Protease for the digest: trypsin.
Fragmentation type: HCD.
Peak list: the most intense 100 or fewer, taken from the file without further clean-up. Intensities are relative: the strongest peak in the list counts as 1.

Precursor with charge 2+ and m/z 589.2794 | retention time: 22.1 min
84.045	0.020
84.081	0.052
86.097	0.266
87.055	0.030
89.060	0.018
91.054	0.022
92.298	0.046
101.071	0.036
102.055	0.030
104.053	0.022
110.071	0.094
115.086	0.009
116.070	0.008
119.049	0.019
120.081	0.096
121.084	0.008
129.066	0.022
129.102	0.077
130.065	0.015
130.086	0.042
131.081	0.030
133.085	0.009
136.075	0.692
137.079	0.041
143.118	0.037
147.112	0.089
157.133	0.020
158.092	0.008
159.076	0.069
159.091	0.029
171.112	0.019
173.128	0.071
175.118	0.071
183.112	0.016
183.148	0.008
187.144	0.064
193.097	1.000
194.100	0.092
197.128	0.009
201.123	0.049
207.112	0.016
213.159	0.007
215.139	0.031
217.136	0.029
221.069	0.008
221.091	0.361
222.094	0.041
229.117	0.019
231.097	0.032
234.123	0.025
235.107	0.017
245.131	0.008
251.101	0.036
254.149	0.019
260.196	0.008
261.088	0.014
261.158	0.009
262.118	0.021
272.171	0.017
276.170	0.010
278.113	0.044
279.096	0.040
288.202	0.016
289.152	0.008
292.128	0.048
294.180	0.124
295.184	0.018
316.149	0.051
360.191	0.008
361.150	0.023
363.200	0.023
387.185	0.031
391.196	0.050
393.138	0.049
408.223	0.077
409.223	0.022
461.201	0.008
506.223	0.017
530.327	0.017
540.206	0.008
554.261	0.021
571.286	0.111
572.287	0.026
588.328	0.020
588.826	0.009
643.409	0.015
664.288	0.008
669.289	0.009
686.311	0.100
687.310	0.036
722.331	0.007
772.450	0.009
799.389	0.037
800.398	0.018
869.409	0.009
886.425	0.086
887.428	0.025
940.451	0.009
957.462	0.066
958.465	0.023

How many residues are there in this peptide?
Residues: 10.

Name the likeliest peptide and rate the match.
GYASLDYNFK
Certainty: 99%

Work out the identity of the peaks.
84.081 (imm. K-NH3), 86.097 (imm. L/I), 87.055 (imm. N), 120.081 (imm. F), 121.084 (imm. F isotope), 129.102 (y1-H2O), 130.086 (y1-NH3), 131.081 (int. AS-CO), 136.075 (imm. Y), 137.079 (imm. Y isotope), 147.112 (y1), 159.076 (int. AS), 173.128 (int. SL-CO), 183.112 (int. SL-H2O), 193.097 (a2), 194.100 (a2 isotope), 201.123 (int. SL), 207.112 (int. YA-CO), 221.091 (b2), 222.094 (b2 isotope), 229.117 (int. LD), 234.123 (int. NF-CO), 235.107 (int. YA), 251.101 (int. DY-CO), 262.118 (int. NF), 276.170 (y2-H2O), 278.113 (int. YN), 279.096 (int. DY), 292.128 (b3), 294.180 (y2), 295.184 (y2 isotope), 316.149 (int. SLD), 361.150 (b4-H2O), 387.185 (int. ASLD), 391.196 (y3-NH3), 393.138 (int. DYN), 408.223 (y3), 409.223 (y3 isotope), 506.223 (int. LDYN), 540.206 (int. DYNF), 554.261 (y4-NH3), 571.286 (y4), 572.287 (y4 isotope), 669.289 (y5-NH3), 686.311 (y5), 687.310 (y5 isotope), 799.389 (y6), 800.398 (y6 isotope), 886.425 (y7), 887.428 (y7 isotope), 957.462 (y8), 958.465 (y8 isotope)

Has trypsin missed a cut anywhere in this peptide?
It has none.

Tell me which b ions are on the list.
b2 and b3.

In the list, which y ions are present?
y1, y2, y3, y4, y5, y6, y7 and y8.